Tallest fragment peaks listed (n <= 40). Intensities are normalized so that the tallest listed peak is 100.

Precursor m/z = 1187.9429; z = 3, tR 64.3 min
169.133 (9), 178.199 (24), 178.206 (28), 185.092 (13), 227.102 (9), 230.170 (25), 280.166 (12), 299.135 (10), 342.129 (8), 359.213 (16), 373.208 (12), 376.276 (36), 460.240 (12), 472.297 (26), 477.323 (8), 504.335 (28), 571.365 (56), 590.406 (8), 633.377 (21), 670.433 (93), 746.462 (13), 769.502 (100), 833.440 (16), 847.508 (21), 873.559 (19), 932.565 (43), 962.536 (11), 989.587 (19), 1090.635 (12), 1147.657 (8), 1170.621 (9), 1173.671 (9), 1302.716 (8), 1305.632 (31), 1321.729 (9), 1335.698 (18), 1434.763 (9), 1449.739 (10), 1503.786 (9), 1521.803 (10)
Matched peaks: 185.092 = int. SP, 227.102 = int. PE, 230.170 = whole tag, 299.135 = int. NSP, 342.129 = int. PED, 359.213 = b1, 376.276 = y1, 472.297 = b2, 504.335 = y2, 571.365 = b3, 633.377 = y3, 670.433 = b4, 746.462 = y4, 769.502 = b5, 847.508 = y5, 932.565 = b6, 962.536 = y6, 989.587 = b7, 1090.635 = b8, 1170.621 = y8-H2O, 1173.671 = b9-H2O, 1302.716 = b10-H2O, 1335.698 = y9, 1434.763 = b11, 1449.739 = y10, 1503.786 = b12-H2O, 1521.803 = b12
ID: [+229.1629]-ELVVVYGTTENSPVTFM[+15.9949]NFPEDTLEQK[+229.1629]
ID confidence: 0.99
Monoisotopic mass: 3560.8002 Da; Precursor error: +1.9 ppm; Share of listed intensity explained: 77%; Cleavages seen: 18 of 26; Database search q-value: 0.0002; Protein's organism: Mus musculus; Measured neutral mass: 3560.807 Da; Order not shown by the fragments: T9-N11, P13-M17, F19-E21

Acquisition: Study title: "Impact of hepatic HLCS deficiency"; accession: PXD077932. Taxon: Mus musculus. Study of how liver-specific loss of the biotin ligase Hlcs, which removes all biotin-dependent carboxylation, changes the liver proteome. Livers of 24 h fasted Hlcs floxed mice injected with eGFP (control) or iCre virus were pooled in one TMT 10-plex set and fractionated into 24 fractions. The sample: run type: fraction series; material: liver; genotype: Hlcs floxed; time: 24 h fasted; tmt mix: eGFP-injected control and iCre-injected Hlcs liver knockout; fraction: 2. Peptides were produced with trypsin as the protease. For these measurements the instrument was Orbitrap Fusion Lumos and fragmentation was done by HCD.